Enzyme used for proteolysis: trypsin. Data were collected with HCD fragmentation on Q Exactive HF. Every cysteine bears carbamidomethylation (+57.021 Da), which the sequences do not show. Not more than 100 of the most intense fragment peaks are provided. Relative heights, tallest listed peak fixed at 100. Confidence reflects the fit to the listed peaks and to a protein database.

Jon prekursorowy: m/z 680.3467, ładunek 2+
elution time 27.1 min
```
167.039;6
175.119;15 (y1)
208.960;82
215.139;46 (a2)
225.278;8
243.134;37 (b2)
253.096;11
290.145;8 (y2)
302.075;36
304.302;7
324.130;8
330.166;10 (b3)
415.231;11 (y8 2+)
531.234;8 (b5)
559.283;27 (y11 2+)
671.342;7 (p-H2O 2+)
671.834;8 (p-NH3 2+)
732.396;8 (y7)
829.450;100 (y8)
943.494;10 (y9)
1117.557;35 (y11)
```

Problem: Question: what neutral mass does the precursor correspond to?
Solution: 1358.679 Da, from (m/z − 1.00728) × 2.

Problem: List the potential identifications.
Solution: {"IESSNPGGSIKDR": 0.99}

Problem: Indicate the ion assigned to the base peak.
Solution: Ion: y8. m/z: 829.450. Corresponds to the last 8 residues (PGGSIKDR), charge 1+.